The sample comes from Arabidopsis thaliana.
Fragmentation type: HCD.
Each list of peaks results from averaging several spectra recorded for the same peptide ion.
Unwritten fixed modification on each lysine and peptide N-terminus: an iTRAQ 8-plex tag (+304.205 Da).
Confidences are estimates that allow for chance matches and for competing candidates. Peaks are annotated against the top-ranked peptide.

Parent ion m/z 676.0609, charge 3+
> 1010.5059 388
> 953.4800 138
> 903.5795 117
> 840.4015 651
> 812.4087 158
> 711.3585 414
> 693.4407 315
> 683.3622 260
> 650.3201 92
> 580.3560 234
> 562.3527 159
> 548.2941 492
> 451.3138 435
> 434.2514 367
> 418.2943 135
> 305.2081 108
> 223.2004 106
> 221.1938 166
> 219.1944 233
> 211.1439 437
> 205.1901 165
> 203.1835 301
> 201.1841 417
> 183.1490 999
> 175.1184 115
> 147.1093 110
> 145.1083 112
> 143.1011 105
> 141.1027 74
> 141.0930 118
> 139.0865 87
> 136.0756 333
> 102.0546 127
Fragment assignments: 451.3138: y1; 580.3560: y2; 693.4407: y3; 903.5795: y5; 434.2514: b1; 548.2941: b2; 711.3585: b3; 840.4015: b4; 953.4800: b5; 1010.5059: b6; 562.3527: y2-18; 683.3622: a3; 812.4087: a4; 183.1490: int. LP-28; 211.1439: int. LP; 102.0546: E immonium; 136.0756: Y immonium; 305.2081: whole tag
Candidate peptides:
1) ENYELGLPIIEK, 99%
Mods: only the fixed ones
Bond coverage: 10 of 11
Protein: Caffeoyl-CoA O-methyltransferase 1 (CCOAOMT1, O49499)
Protein positions: 127-138